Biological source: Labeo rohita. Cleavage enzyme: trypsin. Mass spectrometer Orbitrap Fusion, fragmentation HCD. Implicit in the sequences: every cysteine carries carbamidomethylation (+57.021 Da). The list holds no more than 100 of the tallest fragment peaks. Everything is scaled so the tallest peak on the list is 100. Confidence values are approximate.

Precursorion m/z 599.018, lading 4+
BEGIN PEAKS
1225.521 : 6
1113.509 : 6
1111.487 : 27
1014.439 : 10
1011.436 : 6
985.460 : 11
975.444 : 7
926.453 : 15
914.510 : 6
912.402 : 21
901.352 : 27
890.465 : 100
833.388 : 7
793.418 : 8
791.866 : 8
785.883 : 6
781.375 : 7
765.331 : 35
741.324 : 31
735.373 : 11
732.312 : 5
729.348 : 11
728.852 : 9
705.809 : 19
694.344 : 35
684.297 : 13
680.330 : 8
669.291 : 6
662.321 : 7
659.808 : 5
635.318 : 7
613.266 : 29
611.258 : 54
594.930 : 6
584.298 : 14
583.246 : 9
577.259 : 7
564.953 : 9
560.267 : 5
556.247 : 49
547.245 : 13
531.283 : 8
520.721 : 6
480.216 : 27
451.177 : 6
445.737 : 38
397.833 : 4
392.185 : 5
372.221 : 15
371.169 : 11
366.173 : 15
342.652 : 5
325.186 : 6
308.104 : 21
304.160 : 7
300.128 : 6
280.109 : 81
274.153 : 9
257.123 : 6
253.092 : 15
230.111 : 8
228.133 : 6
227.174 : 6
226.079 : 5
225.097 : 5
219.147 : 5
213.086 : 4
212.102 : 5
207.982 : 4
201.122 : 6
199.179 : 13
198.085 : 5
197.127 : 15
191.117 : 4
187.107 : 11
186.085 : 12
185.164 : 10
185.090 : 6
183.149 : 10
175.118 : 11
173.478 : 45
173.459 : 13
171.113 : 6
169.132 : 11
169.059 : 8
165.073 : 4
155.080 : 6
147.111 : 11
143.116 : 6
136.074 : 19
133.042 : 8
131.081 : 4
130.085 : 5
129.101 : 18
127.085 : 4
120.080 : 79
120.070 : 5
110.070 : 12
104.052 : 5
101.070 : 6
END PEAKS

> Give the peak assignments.
| m/z | ion |
|---|---|
| 101.07 | imm Q |
| 104.05 | imm M |
| 110.07 | imm H |
| 120.08 | imm F |
| 133.04 | imm C(cam) |
| 175.12 | y1 |
| 225.10 | a2 |
| 253.09 | b2 |
| 257.12 | int(AGQ) |
| 300.13 | int(GQN) |
| 304.16 | y2 |
| 325.19 | int(NPL) |
| 342.65 | y5²⁺ |
| 366.17 | b3 |
| 371.17 | y6²⁺ |
| 451.18 | y7²⁺ |
| 480.22 | b4 |
| 520.72 | b10²⁺ |
| 547.25 | y4 |
| 556.25 | y9²⁺ |
| 594.93 | y16³⁺ |
| 611.26 | b5 |
| 613.27 | y10²⁺ |
| 684.30 | y5 |
| 705.81 | y12²⁺ |
| 732.31 | y13-H2O²⁺ |
| 741.32 | y6 |
| 765.33 | b7 |
| 901.35 | y7 |
| 912.40 | b8 |
| 1014.44 | y8 |
| 1111.49 | y9 |
| 1225.52 | y10 |

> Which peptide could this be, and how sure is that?
DHINMPGFAGQNPLCGHNEER
Confidence: 0.99
Other possibilities: n/a